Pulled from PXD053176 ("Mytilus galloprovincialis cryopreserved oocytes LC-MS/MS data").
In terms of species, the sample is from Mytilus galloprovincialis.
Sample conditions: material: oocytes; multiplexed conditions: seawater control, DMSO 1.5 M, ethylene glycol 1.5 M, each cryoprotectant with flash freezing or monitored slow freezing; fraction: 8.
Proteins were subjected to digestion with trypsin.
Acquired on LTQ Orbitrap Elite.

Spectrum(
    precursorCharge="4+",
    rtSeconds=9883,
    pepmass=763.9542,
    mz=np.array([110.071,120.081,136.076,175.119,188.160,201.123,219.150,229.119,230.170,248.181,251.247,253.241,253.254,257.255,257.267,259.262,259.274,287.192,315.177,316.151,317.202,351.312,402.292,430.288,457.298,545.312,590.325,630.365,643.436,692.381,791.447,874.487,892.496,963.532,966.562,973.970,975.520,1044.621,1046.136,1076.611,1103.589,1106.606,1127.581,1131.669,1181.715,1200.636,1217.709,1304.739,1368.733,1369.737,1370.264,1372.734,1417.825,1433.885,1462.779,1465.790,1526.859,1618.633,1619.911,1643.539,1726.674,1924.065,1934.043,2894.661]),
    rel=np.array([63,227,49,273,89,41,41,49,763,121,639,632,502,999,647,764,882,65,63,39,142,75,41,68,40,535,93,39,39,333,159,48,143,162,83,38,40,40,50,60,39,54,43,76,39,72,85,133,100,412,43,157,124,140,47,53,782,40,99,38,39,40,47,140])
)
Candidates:
1) (tmt)-SIDFVTALK(tmt)TTLSGNVK(tmt)SSQLR (confidence 0.99)
Elemental formula: C127[13C]12H237N32[15N]3O40
Calculated monoisotopic mass: 3051.7901 Da
Error: -0.8 ppm
Matched intensity: 31%
Bonds covered: 14 of 21
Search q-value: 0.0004
Species: Mytilus galloprovincialis
Precursor neutral mass: 3051.788 Da
Order taken from the database: G14-K17, S18-L21
Identified fragments: {"intact tag": 230.170, "b3": 545.312, "b4": 692.381, "y1": 175.119, "imm(F)": 120.081, "b7": 963.532, "b5": 791.447, "b6": 892.496, "b1": 317.202, "b9": 1433.885, "y10": 1304.739, "y11": 1417.825, "y13": 1619.911, "y5": 590.325, "y9": 1217.709, "y17^2+": 1131.669, "b2": 430.288, "b8": 1076.611, "b6-18": 874.487, "a2": 402.292, "b16-18^2+": 1044.621, "internal TALK(tmt)": 643.436}